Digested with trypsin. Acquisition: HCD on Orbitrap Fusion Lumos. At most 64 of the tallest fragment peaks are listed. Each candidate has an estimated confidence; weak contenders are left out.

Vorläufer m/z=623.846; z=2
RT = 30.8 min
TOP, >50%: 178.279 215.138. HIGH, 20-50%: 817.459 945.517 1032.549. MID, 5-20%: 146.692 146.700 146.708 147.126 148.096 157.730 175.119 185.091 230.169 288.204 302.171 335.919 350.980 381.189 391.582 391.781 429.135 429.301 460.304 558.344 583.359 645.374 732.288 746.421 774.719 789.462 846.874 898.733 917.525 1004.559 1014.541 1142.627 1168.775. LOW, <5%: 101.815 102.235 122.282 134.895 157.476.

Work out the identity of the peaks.
215.138 -> y2 +PV; 302.171 -> y3 +S; 429.301 -> b2 +AK[TMT6plex]; 558.344 -> b3 +E; 645.374 -> b4 +S; 746.421 -> b5 +T; 817.459 -> b6 +A; 945.517 -> b7 +Q; 1032.549 -> b8 +S; 1014.541 -> b8-H2O; 789.462 -> a6; 917.525 -> a7; 1004.559 -> a8; 185.091 -> internal SP; 230.169 -> tag ion

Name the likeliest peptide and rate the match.
#1 AK[TMT6plex]ESTAQSPV (confidence 0.99)

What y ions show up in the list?
y2 and y3.

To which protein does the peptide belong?
Sushi domain-containing protein (LOC100855476, A0A8I3ML63, Canis lupus), residues 597 to 606.